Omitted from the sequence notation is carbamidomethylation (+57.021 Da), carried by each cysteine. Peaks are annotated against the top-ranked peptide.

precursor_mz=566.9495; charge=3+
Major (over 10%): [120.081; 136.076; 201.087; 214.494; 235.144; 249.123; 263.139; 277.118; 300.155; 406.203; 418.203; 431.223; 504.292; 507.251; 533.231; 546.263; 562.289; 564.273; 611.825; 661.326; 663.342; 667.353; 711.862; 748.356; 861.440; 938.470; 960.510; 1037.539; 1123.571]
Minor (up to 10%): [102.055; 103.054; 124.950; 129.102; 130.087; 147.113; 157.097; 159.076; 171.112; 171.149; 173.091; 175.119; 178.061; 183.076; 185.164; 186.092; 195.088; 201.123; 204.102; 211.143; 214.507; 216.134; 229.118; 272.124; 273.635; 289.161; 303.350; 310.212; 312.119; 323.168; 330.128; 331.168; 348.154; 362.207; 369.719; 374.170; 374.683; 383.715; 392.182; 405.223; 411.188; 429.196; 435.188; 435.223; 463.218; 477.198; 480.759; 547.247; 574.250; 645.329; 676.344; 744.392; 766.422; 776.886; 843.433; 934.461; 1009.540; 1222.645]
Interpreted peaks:
mz,ion
102.055,immonium E
120.081,immonium F
136.076,immonium Y
173.091,int EA-CO
175.119,y1
183.076,int EA-H2O
201.087,int EA
201.123,int LS
216.134,int SK
229.118,int EV
235.144,int VY-CO
249.123,a2
263.139,int VY
277.118,b2
289.161,y3
300.155,int AEV
312.119,int EAE-H2O
330.128,int EAE
331.168,y6++
348.154,b3
362.207,int VYV
374.170,int EVY-H2O
374.683,y7++
392.182,int EVY
418.203,y4
429.196,int EAEV
431.223,y8++
463.218,int AEVY
477.198,b4
480.759,y9++
533.231,y5
562.289,y10++
611.825,y11++
661.326,y6
676.344,y12++
711.862,y13++
748.356,y7
843.433,y8-H2O
861.440,y8
960.510,y9
1123.571,y10
1222.645,y11
Candidates:
  FEAEVYVLSKDEGGR - 0.99
Molecular formula: C75H115N19O26; Matched intensity: 66%; Cleavages seen: 12 of 14
Likely co-fragmented peptide: GHPLVYVGDVVGTGSSR (3+), giving b2 195.088, b4 405.223, y4 406.203, b5 504.292, y5 507.251, y6 564.273, y7 663.342, b6 667.353, b7 766.422, y10 934.461, b9 938.470, b10 1037.539

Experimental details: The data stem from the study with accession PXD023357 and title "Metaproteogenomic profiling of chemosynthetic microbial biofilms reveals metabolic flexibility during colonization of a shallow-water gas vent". The sample: organism: microbial mat metagenome (Epsilon- and Gammaproteobacteria); material: filamentous microbial biofilm; setting: shallow-water marine gas vent, about 3 m depth; extract: total protein, Laemmli buffer and urea, in-gel trypsin digest; method: label-free nanoLC-MS/MS, C18, Q Exactive HF, data-dependent acquisition. The digesting enzyme was trypsin.